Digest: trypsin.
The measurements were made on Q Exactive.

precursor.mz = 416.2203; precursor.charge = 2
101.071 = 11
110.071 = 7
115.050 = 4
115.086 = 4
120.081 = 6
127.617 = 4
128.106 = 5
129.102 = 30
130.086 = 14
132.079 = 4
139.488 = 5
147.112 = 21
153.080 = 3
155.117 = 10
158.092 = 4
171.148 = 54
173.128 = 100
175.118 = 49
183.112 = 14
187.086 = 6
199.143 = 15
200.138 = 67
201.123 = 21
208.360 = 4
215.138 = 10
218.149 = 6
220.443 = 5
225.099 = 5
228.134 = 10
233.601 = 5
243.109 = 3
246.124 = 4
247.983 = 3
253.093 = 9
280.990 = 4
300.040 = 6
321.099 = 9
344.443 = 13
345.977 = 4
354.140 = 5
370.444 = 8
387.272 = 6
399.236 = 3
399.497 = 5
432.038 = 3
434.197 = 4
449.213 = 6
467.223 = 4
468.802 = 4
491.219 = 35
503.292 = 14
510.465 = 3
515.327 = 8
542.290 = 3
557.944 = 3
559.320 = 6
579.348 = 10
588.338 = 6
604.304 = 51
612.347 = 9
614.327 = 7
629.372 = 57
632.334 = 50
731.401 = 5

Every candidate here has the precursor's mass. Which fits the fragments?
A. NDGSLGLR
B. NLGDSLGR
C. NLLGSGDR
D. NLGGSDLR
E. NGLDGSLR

The answer is C, NLLGSGDR.

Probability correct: 99%
Assignments: 200.138 a2, 604.304 y6, 175.118 y1, 491.219 y5, 228.134 b2, 158.092 y1-NH3, 434.197 y4, 542.290 b6